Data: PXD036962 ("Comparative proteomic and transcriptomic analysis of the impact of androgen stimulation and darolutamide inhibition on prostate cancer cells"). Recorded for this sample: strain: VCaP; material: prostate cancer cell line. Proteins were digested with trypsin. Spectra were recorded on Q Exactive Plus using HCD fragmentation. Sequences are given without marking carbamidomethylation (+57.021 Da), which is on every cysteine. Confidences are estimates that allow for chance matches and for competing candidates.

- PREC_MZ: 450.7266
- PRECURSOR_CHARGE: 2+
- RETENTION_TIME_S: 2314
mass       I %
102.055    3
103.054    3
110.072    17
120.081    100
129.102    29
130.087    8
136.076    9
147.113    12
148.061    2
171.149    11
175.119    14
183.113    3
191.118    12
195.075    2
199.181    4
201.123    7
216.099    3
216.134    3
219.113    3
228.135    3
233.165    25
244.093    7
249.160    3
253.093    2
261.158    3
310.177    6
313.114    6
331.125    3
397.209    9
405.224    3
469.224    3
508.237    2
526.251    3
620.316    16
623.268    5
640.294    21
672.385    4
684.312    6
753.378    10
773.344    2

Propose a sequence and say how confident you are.
* FLNESYK, 0.99

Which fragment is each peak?
102.06 immonium E, 120.08 immonium F, 129.10 y1-H2O, 130.09 y1-NH3, 136.08 immonium Y, 147.11 y1, 216.10 int(NE-CO), 228.14 int(LN), 233.17 a2, 244.09 int(NE), 261.16 b2, 310.18 y2, 313.11 int(NES-H2O), 331.13 int(NES), 397.21 y3, 508.24 y4-H2O, 526.25 y4, 623.27 y5-NH3, 640.29 y5, 753.38 y6